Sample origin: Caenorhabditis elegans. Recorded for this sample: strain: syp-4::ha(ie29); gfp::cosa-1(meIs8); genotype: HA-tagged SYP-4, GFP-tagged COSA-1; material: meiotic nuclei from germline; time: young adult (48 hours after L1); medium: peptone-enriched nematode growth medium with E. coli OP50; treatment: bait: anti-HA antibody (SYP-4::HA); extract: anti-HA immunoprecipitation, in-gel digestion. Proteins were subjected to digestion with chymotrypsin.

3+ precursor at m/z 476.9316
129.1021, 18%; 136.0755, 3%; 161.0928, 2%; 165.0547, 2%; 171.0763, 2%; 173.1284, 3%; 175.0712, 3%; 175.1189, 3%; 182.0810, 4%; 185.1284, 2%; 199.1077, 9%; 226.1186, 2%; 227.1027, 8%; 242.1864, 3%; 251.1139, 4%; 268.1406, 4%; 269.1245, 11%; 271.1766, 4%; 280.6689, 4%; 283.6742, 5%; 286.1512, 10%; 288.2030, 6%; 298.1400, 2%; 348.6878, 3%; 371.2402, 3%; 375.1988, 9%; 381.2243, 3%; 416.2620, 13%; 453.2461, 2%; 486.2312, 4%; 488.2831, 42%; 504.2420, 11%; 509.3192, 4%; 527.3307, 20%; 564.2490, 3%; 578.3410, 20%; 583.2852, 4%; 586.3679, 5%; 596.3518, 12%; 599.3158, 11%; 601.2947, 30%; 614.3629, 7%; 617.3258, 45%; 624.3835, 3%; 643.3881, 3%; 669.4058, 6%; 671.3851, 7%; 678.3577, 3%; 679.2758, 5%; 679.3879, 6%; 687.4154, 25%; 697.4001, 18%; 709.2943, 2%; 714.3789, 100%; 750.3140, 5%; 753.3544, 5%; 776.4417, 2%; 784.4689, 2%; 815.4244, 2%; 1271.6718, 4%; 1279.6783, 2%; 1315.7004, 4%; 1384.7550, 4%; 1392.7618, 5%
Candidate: ERLKSTPEAERL
Confidence in the match: very strong
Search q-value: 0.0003
Taxon: Caenorhabditis elegans
Order not fixed by the main ion series: E1-R2, L3-K4, A9-E10, R11-L12
Annotated peaks:
internal-TP 199.1077
internal-PE 227.1027
internal-LK 242.1864
b(2)-H2O 268.1406
b(2)-NH3 269.1245
y(2)-NH3 271.1766
b(2) 286.1512
y(2) 288.2030
internal-PEA 298.1400
y(6)-H2O++ 348.6878
a(3) 371.2402
b(3)-H2O 381.2243
internal-EAER 486.2312
y(4) 488.2831
b(4)-H2O 509.3192
b(4) 527.3307
internal-PEAER 583.2852
a(5) 586.3679
b(5)-H2O 596.3518
y(5)-H2O 599.3158
b(5) 614.3629
y(5) 617.3258
b(6)-H2O 697.4001
y(6) 714.3789
y(7) 815.4244
b(11)-H2O 1279.6783